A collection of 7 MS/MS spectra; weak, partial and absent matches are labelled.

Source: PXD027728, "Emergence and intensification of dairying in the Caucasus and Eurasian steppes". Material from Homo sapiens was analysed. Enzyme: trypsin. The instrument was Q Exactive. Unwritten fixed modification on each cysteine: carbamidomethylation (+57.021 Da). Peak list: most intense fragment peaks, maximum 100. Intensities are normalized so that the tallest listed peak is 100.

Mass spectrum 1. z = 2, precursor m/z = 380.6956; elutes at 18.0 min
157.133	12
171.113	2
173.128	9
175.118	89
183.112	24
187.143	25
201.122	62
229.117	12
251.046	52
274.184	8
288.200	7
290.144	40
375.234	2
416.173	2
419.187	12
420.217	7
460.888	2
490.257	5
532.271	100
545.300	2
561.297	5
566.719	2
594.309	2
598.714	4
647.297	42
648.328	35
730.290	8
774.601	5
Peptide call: no reliable match

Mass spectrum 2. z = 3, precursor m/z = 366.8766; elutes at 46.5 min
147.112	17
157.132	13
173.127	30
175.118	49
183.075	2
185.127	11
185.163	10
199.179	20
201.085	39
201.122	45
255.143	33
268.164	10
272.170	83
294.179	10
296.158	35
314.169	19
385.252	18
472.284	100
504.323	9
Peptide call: Q[Deamidated]ALAQ[Deamidated]ISLPR
ID confidence: probable, 95%
Modifications: deamidation on Q1 and deamidation on Q5
Calculated mass: 1097.6081 Da
Precursor mass error: -0.1 ppm
Cleavages seen: 6 of 9
Protein match: Myeloperoxidase (MPO, P05164)
Fragment annotation: 157.132 internal-AL-CO, 173.127 internal-IS-CO, 175.118 y1, 183.075 b2-H2O, 185.127 internal-AL, 201.085 b2, 201.122 internal-IS, 255.143 y2-NH3, 272.170 y2, 296.158 b3-H2O, 314.169 b3, 385.252 y3, 472.284 y4

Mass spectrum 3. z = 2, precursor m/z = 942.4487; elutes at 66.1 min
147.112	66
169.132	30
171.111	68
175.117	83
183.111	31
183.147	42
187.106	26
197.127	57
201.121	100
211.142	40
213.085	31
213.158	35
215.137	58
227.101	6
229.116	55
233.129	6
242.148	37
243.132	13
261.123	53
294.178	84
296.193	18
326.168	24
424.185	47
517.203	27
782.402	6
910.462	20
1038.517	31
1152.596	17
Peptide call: LGACN[Deamidated]DTLQQLM[Oxidation]EVFK
ID confidence: probable, 85%
Alternative assignments: another sequence or form - outside chance, 15%
Modifications: deamidation on N5 and oxidation on M12
Calculated mass: 1882.8805 Da
Precursor mass error: +1.3 ppm
Cleavages seen: 8 of 15
Protein match: Antithrombin-III (SERPINC1, P01008)
Fragment annotation: 147.112 y1, 171.111 b2, 242.148 b3, 294.178 y2, 517.203 b5, 782.402 y6, 910.462 y7, 1038.517 y8

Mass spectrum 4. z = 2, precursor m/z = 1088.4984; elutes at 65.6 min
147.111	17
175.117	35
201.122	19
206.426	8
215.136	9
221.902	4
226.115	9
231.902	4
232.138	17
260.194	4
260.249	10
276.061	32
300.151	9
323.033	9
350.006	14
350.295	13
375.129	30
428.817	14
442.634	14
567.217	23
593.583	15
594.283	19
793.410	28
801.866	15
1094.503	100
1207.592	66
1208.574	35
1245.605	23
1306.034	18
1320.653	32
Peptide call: CDVGYNFLIGEDGLVYEGR
ID confidence: probable, 90%
Modifications: only the fixed ones
Calculated mass: 2174.9943 Da
Precursor mass error: -5.5 ppm
Cleavages seen: 8 of 18
Protein match: Peptidoglycan recognition protein 1 (PGLYRP1, O75594)
Fragment annotation: 175.117 y1, 232.138 y2, 276.061 b2, 300.151 internal-IGE, 375.129 b3, 793.410 y7, 1094.503 y10, 1207.592 y11, 1320.653 y12

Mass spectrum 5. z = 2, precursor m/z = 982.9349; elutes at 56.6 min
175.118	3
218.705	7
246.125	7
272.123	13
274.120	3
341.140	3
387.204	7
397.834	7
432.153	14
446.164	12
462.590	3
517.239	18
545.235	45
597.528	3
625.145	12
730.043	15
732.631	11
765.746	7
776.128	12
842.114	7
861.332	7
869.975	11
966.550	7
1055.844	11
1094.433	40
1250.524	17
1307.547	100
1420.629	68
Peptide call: VGN[Deamidated]CLIGGVSFTYCCTR
ID confidence: probable, 85%
Alternative assignments: another sequence or form - outside chance, 15%
Modifications: deamidation on N3
Calculated mass: 1963.8590 Da
Precursor mass error: -1.9 ppm
Cleavages seen: 7 of 16
Protein match: Defensin alpha 4 (DEFA4, P12838)
Fragment annotation: 175.118 y1, 246.125 internal-CL-CO, 272.123 b3, 274.120 internal-CL, 387.204 internal-CLI, 432.153 b4, 517.239 a5, 545.235 b5, 1094.433 y8, 1250.524 y10, 1307.547 y11, 1420.629 y12

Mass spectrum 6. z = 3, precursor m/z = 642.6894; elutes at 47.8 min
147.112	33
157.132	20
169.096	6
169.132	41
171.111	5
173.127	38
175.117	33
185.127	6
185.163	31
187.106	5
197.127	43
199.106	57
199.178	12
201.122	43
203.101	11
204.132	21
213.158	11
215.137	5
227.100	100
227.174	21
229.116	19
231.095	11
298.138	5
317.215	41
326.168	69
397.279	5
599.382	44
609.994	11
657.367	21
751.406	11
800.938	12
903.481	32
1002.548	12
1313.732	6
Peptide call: VPQ[Deamidated]VSTPTLVEVSRN[Deamidated]LGK
ID confidence: secure, 98%
Modifications: deamidation on Q3 and deamidation on N15
Calculated mass: 1925.0470 Da
Precursor mass error: -0.3 ppm
Cleavages seen: 9 of 17
Protein match: Albumin (ALB, P02768)
Fragment annotation: 147.112 y1, 169.132 a2, 171.111 internal-LG, 185.163 internal-LV-CO, 187.106 y2-NH3, 197.127 b2, 199.106 internal-TP, 201.122 internal-Q[Deamidated]V-CO, 204.132 y2, 213.158 internal-LV, 215.137 internal-TL, 227.100 internal-PQ[Deamidated], 229.116 internal-Q[Deamidated]V, 317.215 y3, 326.168 b3, 657.367 y12²⁺, 751.406 y14²⁺, 800.938 y15²⁺, 903.481 y8, 1002.548 y9, 1313.732 y12

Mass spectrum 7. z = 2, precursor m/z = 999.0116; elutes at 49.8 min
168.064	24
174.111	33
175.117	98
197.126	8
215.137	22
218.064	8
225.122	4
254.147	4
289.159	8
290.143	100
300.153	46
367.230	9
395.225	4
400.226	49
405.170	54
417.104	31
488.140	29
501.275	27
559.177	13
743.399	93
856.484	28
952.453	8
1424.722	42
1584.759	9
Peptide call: ELGICPDDAAVIPIKN[Deamidated]N[Deamidated]R
ID confidence: probable, 90%
Modifications: deamidation on N16 and deamidation on N17
Calculated mass: 1995.9935 Da
Precursor mass error: +7.6 ppm
Cleavages seen: 8 of 17
Protein match: Prolactin-inducible protein (PIP, P12273)
Fragment annotation: 175.117 y1, 215.137 a2, 225.122 b2-H2O, 290.143 y2, 300.153 b3, 395.225 b4-H2O, 405.170 y3, 488.140 internal-CPDD, 743.399 y6, 856.484 y7, 1424.722 y13, 1584.759 y14